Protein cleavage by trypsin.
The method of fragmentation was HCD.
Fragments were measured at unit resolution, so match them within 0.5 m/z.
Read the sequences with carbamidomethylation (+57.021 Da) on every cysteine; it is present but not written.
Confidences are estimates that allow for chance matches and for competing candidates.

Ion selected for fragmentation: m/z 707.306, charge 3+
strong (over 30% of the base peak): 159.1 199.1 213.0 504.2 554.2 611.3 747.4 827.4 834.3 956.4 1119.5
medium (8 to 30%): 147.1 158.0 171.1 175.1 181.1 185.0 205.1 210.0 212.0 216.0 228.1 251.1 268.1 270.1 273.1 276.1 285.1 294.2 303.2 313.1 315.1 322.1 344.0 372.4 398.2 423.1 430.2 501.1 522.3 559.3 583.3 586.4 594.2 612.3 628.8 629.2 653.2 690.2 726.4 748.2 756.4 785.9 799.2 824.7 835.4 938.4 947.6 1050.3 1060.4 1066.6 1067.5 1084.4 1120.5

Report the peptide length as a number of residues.
Its length is 19 residues.

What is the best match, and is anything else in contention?
FGFPTPDGGCQETDSTFTR [very strong, 99%]

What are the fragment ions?
175.1 = y_1; 276.1 = y_2; 423.1 = y_3; 611.3 = y_5; 726.4 = y_6; 827.4 = y_7; 956.4 = y_8; 785.9 = y_14++; 205.1 = b_2; 522.3 = a_5; 612.3 = y_5 M+1

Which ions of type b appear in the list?
b2.

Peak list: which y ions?
y1, y2, y3, y5, y6, y7, y8 and y14.

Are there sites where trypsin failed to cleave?
Missed sites: 0.

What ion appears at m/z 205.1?
For m/z 205.1, the assignment is b_2: the first 2 residues (FG), charge 1+.